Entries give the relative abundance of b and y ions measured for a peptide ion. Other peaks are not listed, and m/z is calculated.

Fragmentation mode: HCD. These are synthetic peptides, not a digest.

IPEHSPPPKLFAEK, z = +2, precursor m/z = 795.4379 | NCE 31
{147.113, 0.038} "y1+"|{211.144, 0.052} "b2+"|{276.155, 0.049} "y2+"|{340.187, 0.039} "b3+"|
{347.193, 0.095} "y3+"|{379.695, 0.009} "b7++"|{465.276, 0.014} "y8++"|{477.246, 0.127} "b4+"|
{492.269, 0.022} "b9++"|{494.261, 0.086} "y4+"|{513.803, 0.035} "y9++"|{548.811, 0.014} "b10++"|
{557.319, 0.030} "y10++"|{564.278, 0.302} "b5+"|{607.345, 0.055} "y5+"|{625.848, 0.188} "y11++"|
{657.864, 0.031} "b12++"|{661.330, 0.025} "b6+"|{690.370, 0.060} "y12++"|{722.385, 0.084} "b13++"|
{738.896, 0.444} "y13++"|{758.383, 0.016} "b7+"|{832.493, 0.067} "y7+"|{929.545, 0.194} "y8+"|
{983.531, 0.022} "b9+"|{1026.598, 1.000} "y9+"|{1096.615, 0.026} "b10+"|{1113.630, 0.331} "y10+"|
{1243.683, 0.026} "b11+"|{1250.689, 0.039} "y11+"|{1314.720, 0.021} "b12+"|{1379.732, 0.061} "y12+"

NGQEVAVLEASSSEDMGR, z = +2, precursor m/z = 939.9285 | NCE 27
{175.119, 0.048} "y1+"|{232.140, 0.054} "y2+"|{300.130, 0.130} "b3+"|{363.181, 0.070} "y3+"|
{429.173, 0.263} "b4+"|{528.241, 0.094} "b5+"|{599.278, 0.211} "b6+"|{694.282, 0.073} "y6+"|
{698.347, 1.000} "b7+"|{781.315, 0.152} "y7+"|{811.431, 0.062} "b8+"|{868.346, 0.318} "y8+"|
{1068.426, 0.622} "y10+"|{1181.510, 0.875} "y11+"|{1280.579, 0.560} "y12+"|{1351.616, 0.772} "y13+"|
{1450.684, 0.239} "y14+"|{1579.727, 0.130} "y15+"

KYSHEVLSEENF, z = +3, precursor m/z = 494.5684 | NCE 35
{166.086, 1.000} "y1+"|{258.632, 0.005} "b4++"|{280.129, 0.048} "y2+"|{292.166, 0.008} "b2+"|
{323.153, 0.070} "b5++"|{372.687, 0.113} "b6++"|{379.198, 0.006} "b3+"|{429.229, 0.122} "b7++"|
{472.745, 0.111} "b8++"|{516.257, 0.037} "b4+"|{537.267, 0.078} "b9++"|{601.788, 0.029} "b10++"|
{645.299, 0.064} "b5+"|{744.367, 0.087} "b6+"|{857.452, 0.065} "b7+"|{944.484, 0.022} "b8+"|
{1073.526, 0.022} "b9+"|{1202.569, 0.011} "b10+"

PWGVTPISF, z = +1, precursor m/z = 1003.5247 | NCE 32
{166.086, 0.020} "y1+"|{253.118, 0.122} "y2+"|{284.139, 0.793} "b2+"|{341.161, 1.000} "b3+"|
{366.202, 0.041} "y3+"|{440.229, 0.588} "b4+"|{463.255, 0.520} "y4+"|{541.277, 0.417} "b5+"|
{564.303, 0.284} "y5+"|{638.330, 0.137} "b6+"|{751.414, 0.052} "b7+"|{838.446, 0.041} "b8+"|
{906.472, 0.021} "y8+"

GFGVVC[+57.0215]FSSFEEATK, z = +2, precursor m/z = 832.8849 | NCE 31
{147.113, 0.076} "y1+"|{205.097, 0.266} "b2+"|{248.160, 0.082} "y2+"|{262.119, 0.828} "b3+"|
{319.198, 0.114} "y3+"|{361.187, 0.534} "b4+"|{448.240, 0.206} "y4+"|{460.255, 0.113} "b5+"|
{577.283, 0.152} "y5+"|{603.261, 0.091} "y10++"|{620.286, 0.023} "b6+"|{652.795, 0.028} "y11++"|
{702.329, 0.008} "y12++"|{724.351, 0.146} "y6+"|{767.354, 0.008} "b7+"|{811.383, 0.238} "y7+"|
{854.387, 0.011} "b8+"|{898.415, 0.536} "y8+"|{1045.484, 0.585} "y9+"|{1205.514, 1.000} "y10+"|
{1304.583, 0.806} "y11+"|{1403.651, 0.021} "y12+"|{1460.673, 0.057} "y13+"

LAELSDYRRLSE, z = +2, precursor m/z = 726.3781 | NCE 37
{148.060, 0.123} "y1+"|{185.128, 0.739} "b2+"|{235.092, 0.083} "y2+"|{314.171, 0.543} "b3+"|
{412.225, 1.000} "y6++"|{427.255, 0.039} "b4+"|{469.738, 0.057} "y7++"|{504.278, 0.102} "y4+"|
{552.793, 0.161} "b9++"|{569.796, 0.375} "y9++"|{634.318, 0.070} "y10++"|{652.852, 0.133} "b11++"|
{669.836, 0.206} "y11++"|{823.442, 0.100} "y6+"|{948.479, 0.055} "b8+"|{1025.501, 0.069} "y8+"

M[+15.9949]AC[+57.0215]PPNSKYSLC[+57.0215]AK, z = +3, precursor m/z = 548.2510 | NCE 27
{147.113, 0.023} "y1+"|{218.150, 0.017} "y2+"|{219.080, 0.106} "b2+"|{371.184, 0.008} "y6++"|
{378.181, 0.022} "y3+"|{379.110, 0.142} "b3+"|{435.231, 0.011} "y7++"|{476.163, 0.003} "b4+"|
{478.747, 0.014} "y8++"|{491.265, 0.028} "y4+"|{535.769, 0.011} "y9++"|{578.297, 0.053} "y5+"|
{584.295, 0.116} "y10++"|{632.821, 1.000} "y11++"|{687.259, 0.003} "b6+"|{712.837, 0.322} "y12++"|
{741.360, 0.103} "y6+"|{748.355, 0.088} "y13++"|{774.291, 0.006} "b7+"|{869.455, 0.009} "y7+"|
{956.487, 0.009} "y8+"|{1070.530, 0.006} "y9+"|{1167.583, 0.019} "y10+"|{1264.635, 0.008} "y11+"

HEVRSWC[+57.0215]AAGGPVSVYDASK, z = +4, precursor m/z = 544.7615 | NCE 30
{147.113, 0.077} "y1+"|{234.145, 0.029} "y2+"|{267.109, 0.017} "b2+"|{292.140, 0.016} "y5++"|
{305.182, 0.047} "y3+"|{385.510, 0.017} "b10+++"|{404.517, 0.026} "b11+++"|{420.209, 0.058} "y4+"|
{478.214, 0.034} "b7++"|{498.902, 0.038} "b14+++"|{513.732, 0.067} "b8++"|{549.251, 0.067} "b9++"|
{577.762, 0.084} "b10++"|{583.272, 0.263} "y5+"|{606.272, 1.000} "b11++"|{654.799, 0.030} "b12++"|
{682.341, 0.081} "y6+"|{704.333, 0.071} "b13++"|{747.849, 0.018} "b14++"|{769.373, 0.281} "y7+"|
{868.441, 0.039} "y8+"|{1026.457, 0.011} "b8+"|{1211.537, 0.016} "b11+"

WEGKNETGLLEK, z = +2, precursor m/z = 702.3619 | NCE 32
{147.113, 0.671} "y1+"|{276.155, 0.645} "y2+"|{316.129, 0.562} "b2+"|{373.151, 0.119} "b3+"|
{389.239, 0.528} "y3+"|{423.193, 0.010} "b7++"|{451.704, 0.019} "b8++"|{501.246, 0.059} "b4+"|
{502.324, 0.093} "y4+"|{508.246, 0.063} "b9++"|{516.290, 0.098} "y9++"|{544.801, 0.737} "y10++"|
{559.345, 0.307} "y5+"|{564.788, 0.012} "b10++"|{609.322, 0.299} "y11++"|{629.309, 0.026} "b11++"|
{660.393, 0.466} "y6+"|{744.331, 0.079} "b6+"|{789.435, 0.311} "y7+"|{845.379, 0.039} "b7+"|
{902.400, 0.081} "b8+"|{903.478, 0.901} "y8+"|{1015.484, 0.184} "b9+"|{1031.573, 0.117} "y9+"|
{1088.595, 1.000} "y10+"|{1128.568, 0.105} "b10+"|{1217.637, 0.224} "y11+"|{1257.611, 0.072} "b11+"

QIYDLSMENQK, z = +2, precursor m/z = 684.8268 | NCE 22
{147.113, 0.053} "y1+"|{242.150, 0.405} "b2+"|{275.171, 0.043} "y2+"|{389.214, 0.166} "y3+"|
{405.213, 0.065} "b3+"|{425.210, 0.014} "y7++"|{482.724, 0.013} "y8++"|{518.257, 0.197} "y4+"|
{520.240, 0.072} "b4+"|{564.255, 0.210} "y9++"|{620.798, 0.015} "y10++"|{633.324, 0.089} "b5+"|
{649.297, 0.345} "y5+"|{720.356, 0.031} "b6+"|{736.329, 1.000} "y6+"|{849.413, 0.269} "y7+"|
{851.397, 0.015} "b7+"|{964.440, 0.317} "y8+"|{980.439, 0.027} "b8+"|{1094.482, 0.008} "b9+"|
{1127.504, 0.720} "y9+"|{1222.541, 0.015} "b10+"|{1240.588, 0.023} "y10+"